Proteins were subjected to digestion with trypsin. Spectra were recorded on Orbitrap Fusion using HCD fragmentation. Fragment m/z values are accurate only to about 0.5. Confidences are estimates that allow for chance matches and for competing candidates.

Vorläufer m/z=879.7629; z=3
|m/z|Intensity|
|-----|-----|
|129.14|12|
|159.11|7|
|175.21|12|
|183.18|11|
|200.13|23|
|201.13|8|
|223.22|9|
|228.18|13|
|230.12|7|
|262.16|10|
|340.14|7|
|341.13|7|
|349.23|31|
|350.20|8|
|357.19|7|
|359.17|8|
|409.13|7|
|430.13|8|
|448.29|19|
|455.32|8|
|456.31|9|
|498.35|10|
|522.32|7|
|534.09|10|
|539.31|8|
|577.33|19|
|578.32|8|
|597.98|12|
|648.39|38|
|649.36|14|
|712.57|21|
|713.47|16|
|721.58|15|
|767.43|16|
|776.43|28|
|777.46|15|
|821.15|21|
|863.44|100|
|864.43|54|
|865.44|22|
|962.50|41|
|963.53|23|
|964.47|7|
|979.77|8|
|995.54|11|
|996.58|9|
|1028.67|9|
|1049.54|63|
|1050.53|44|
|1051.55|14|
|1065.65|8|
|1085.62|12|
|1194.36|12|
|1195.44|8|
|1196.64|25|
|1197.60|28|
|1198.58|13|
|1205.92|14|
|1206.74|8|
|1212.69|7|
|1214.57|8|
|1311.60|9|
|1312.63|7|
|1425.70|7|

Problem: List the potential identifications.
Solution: {"QVESLKAANAAENDFSVSQAEVSSR": "99%"}

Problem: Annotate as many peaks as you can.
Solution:
863.44 → y(8)
1049.54 → y(10)
864.43 → y(8) 13C
1050.53 → y(10) 13C
962.50 → y(9)
648.39 → y(6)
349.23 → y(3)
776.43 → y(7)
1196.64 → y(11)
200.13 → a(2)
963.53 → y(9) 13C
712.57 → b(14)-H2O 2+
448.29 → y(4)
577.33 → y(5)
721.58 → b(14) 2+
777.46 → y(7) 13C
1205.92 → y(23) 2+
649.36 → y(6) 13C
228.18 → b(2)
597.98 → b(12)-H2O 2+
175.21 → y(1)
995.54 → b(19) 2+ or b(10)-NH3
262.16 → y(2)
1311.60 → y(12)
350.20 → y(3) 13C
1065.65 → b(11)-H2O
578.32 → y(5) 13C
539.31 → b(5)-H2O
1312.63 → y(12) 13C
357.19 → b(3)
340.14 → b(3)-NH3
1425.70 → y(13)
1212.69 → b(12)

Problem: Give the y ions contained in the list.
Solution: y1, y2, y3, y4, y5, y6, y7, y8, y9, y10, y11, y12, y13 and y23.

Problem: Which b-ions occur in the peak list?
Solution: b2, b3, b12 and b14.